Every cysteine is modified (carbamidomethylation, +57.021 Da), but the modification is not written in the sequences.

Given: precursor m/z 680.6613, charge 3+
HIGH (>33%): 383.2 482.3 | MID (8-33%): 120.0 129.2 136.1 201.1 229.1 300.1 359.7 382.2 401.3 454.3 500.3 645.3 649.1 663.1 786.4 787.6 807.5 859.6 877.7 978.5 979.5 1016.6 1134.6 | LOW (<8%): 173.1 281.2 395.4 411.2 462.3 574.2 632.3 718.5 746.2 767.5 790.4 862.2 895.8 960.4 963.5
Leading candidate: YSQGNVSAVGVTYDGHTALT [99%]
Mods: none
Precursor mass error: +1.2 ppm
Explained intensity: 48%
Cleavages seen: 9 of 19
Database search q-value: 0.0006
Precursor neutral mass: 2038.962 Da
Assigned peaks: 120.0 [y1] | 136.1 [imm(Y)] | 300.1 [y6^2] | 482.3 [b10^2] | 632.3 [b6-NH3] | 649.1 [b6] | 718.5 [b7-H2O] | 746.2 [y15^2] | 790.4 [b8-NH3] | 807.5 [b8] | 877.7 [y8] | 960.4 [y9-H2O] | 963.5 [b10] | 978.5 [y9] | 979.5 [y9 M+1] | 1134.6 [y11]

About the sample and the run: The digestion used trypsin. Setup: Orbitrap Fusion, HCD. Fragment masses are of low resolution, good to about 0.5 m/z.